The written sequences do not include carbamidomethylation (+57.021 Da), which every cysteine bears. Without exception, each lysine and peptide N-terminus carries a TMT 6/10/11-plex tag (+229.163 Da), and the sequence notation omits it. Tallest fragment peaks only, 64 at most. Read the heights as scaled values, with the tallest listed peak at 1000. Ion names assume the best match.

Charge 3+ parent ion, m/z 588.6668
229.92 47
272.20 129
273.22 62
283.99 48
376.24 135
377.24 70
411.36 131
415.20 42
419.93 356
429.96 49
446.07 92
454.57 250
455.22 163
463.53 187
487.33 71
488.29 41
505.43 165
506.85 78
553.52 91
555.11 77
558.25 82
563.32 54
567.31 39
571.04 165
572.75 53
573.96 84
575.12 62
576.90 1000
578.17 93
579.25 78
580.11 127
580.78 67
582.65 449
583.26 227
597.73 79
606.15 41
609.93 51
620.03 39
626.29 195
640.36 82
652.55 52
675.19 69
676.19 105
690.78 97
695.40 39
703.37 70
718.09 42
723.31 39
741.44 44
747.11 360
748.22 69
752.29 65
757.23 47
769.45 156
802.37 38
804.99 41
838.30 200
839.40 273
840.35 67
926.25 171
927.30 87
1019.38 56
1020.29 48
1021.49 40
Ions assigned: {"272.20": "y2 +PR", "640.36": "y6", "741.44": "y7 +T", "838.30": "y8 +P", "419.93": "y8 2+", "506.85": "y10 2+ +SS", "487.33": "b3 +GSL", "752.29": "b6 +PPA", "839.40": "b7 +S", "926.25": "b8 +S", "690.78": "b13 2+", "747.11": "b14 2+ +L", "723.31": "y7-H2O", "463.53": "y9 2+ or b8 2+", "582.65": "p-H2O 3+", "840.35": "b7 isotope", "927.30": "b8 isotope"}
Possible peptides: {"GSLPPASSPTSPALPR": 0.99}
PTMs: only the fixed ones
Precursor error: +0.3 ppm
Source protein: SH3 and multiple ankyrin repeat domains protein 1 (Shank1, D3YZU1)
Protein positions: 1131-1146
Residues whose order the peaks leave open: G1-L3, P4-A6, S11-A13, P15-R16

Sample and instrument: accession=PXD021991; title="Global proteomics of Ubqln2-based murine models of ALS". Species in the dataset: Homo sapiens and Mus musculus. Experimental condition: material: hippocampus; tmt channels: Ubqln2 knockout and wild type littermates mixed; method: TMT10-plex SPS-MS3, Orbitrap Fusion; fraction: 5. Enzymatic digestion was performed using trypsin. Precursors were fragmented using CID. MS2 resolution: low (0.5 m/z tolerance).